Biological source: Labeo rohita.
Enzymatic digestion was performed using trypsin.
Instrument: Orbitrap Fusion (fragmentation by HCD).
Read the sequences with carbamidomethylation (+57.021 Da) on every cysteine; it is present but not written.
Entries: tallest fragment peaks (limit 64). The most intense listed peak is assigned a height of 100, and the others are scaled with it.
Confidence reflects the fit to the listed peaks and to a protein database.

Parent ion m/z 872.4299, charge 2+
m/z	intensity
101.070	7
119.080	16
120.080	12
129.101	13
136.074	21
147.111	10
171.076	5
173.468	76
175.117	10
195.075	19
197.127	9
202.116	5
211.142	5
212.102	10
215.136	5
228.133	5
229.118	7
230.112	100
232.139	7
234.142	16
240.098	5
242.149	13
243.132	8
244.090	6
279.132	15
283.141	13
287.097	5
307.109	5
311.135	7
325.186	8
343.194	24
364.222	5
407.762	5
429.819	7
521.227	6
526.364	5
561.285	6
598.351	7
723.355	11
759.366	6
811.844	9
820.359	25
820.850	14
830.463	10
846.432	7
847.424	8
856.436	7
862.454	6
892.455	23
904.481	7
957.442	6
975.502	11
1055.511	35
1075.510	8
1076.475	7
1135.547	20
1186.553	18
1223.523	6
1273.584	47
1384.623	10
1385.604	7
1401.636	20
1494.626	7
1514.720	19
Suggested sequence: TQLQSMYSEDTLLSK
ID confidence: 99%
Modified residues: none; Calculated mass: 1742.8397 Da; Bond coverage: 8 of 14; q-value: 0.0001; From protein: Suppressor of tumorigenicity 14-like protein (H4Q32_014273, A0ABQ8LVB8); Species: Labeo rohita
Labelled peaks: 147.111 y(1), 234.142 y(2), 892.455 y(8), 1055.511 y(9), 1186.553 y(10), 1273.584 y(11), 1401.636 y(12), 1514.720 y(13), 230.112 b(2), 343.194 b(3), 129.101 y(1)-18, 1384.623 y(12)-17, 212.102 b(2)-18, 325.186 b(3)-18, 202.116 a(2), 197.127 int(TL-18), 215.136 int(TL), 242.149 int(QL), 101.070 immonium Q, 136.074 immonium Y